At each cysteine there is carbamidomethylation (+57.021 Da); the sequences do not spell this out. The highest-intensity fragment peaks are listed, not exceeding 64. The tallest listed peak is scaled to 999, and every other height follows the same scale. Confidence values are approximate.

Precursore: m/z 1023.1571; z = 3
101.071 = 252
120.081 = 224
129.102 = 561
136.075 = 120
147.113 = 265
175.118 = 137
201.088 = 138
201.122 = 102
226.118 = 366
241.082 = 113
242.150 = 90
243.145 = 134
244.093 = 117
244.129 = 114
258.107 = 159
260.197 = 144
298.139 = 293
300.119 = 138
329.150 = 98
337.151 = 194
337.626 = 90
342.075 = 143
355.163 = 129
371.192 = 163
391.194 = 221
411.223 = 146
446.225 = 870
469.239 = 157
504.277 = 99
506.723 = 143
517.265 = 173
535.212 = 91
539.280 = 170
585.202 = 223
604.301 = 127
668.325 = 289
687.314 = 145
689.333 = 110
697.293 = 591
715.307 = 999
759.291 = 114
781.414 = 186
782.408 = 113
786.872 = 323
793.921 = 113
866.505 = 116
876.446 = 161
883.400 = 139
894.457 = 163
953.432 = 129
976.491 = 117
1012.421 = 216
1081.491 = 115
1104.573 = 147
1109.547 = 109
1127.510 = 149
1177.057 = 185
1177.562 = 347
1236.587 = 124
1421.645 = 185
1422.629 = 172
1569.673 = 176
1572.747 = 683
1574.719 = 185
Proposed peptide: CSEN[-17.0265]KLPAELQELPGLSHQYWSAPSDK, 30%
Neutral mass: 3066.449 Da
Labelled peaks:
| m/z | ion |
|---|---|
| 101.071 | immonium Q |
| 129.102 | y1-18 |
| 136.075 | immonium Y |
| 147.113 | y1 |
| 201.088 | int. AE |
| 201.122 | int. LS |
| 226.118 | int. N[-17.0265]K |
| 242.150 | int. LQ |
| 244.129 | y2-18 |
| 258.107 | int. QE |
| 298.139 | int. PAE |
| 300.119 | int. PSD |
| 337.151 | int. EN[-17.0265]K-18 |
| 355.163 | int. EN[-17.0265]K |
| 371.192 | int. ELQ |
| 411.223 | int. LPAE |
| 446.225 | y4 |
| 506.723 | b9^2 |
| 517.265 | y5 |
| 539.280 | int. PAELQ |
| 585.202 | b5-17 |
| 604.301 | y6 |
| 668.325 | int. PAELQE |
| 687.314 | a6 |
| 697.293 | b6-18 |
| 715.307 | b6 |
| 786.872 | y14^2 |
| 883.400 | b8 |
| 953.432 | y8 |
| 1012.421 | b9 |
| 1081.491 | y9 |
| 1177.057 | y21^2 |
| 1177.562 | y21^2 iso1 |
| 1572.747 | y14 |

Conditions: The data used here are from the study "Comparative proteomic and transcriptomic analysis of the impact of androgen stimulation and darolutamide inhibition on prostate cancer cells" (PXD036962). Derived from Homo sapiens. Conditions of this sample: strain: VCaP; material: prostate cancer cell line. For digestion, trypsin was used. Acquisition details: instrument Q Exactive Plus, fragmentation HCD.